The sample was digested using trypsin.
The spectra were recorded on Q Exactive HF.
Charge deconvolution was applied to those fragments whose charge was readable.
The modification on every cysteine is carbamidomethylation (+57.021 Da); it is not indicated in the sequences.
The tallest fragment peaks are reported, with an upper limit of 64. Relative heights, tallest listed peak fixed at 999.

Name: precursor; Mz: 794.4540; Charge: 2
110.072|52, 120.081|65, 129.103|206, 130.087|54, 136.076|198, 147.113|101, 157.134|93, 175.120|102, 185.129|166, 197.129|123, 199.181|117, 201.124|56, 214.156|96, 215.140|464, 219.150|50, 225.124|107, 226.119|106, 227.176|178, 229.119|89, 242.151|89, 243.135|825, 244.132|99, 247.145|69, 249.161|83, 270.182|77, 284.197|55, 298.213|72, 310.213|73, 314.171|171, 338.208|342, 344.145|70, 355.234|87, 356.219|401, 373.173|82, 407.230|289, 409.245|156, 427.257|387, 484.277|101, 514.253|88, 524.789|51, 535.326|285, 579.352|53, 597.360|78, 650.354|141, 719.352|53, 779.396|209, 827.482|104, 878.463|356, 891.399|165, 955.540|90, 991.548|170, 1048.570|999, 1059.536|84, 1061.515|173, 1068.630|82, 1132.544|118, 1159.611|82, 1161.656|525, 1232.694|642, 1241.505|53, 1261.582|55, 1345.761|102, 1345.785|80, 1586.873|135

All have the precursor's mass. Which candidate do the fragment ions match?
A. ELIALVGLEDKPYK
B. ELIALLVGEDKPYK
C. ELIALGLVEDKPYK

Answer: C, ELIALGLVEDKPYK. b and y ions that find a matching peak: 13 for A, 13 for B and 15 for C.

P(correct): 0.99
Peak assignments: {"y9": 1048.57, "b2": 243.14, "y11": 1232.69, "y10": 1161.66, "a2": 215.14, "b3": 356.22, "b4": 427.26, "y7": 878.46, "b3-H2O": 338.21, "y3": 407.23, "y4": 535.33, "y6": 779.40, "y1-H2O": 129.10, "Imm-Y": 136.08, "int(LI)": 227.18, "y8": 991.55, "int(IA)": 185.13, "b4-H2O": 409.25, "y5": 650.35, "int(LI-CO)": 199.18, "b2-H2O": 225.12, "y1": 147.11, "int(DK)": 244.13, "int(IA-CO)": 157.13, "int(ALG)": 242.15, "int(VE)": 229.12, "int(IALG)": 355.23, "int(EDK)": 373.17, "b6": 597.36, "int(GLV)": 270.18, "int(LIA)": 298.21, "int(VED)": 344.15, "int(VE-CO)": 201.12, "int(LGL)": 284.20, "y1-NH3": 130.09, "b6-H2O": 579.35, "y9(2+)": 524.79}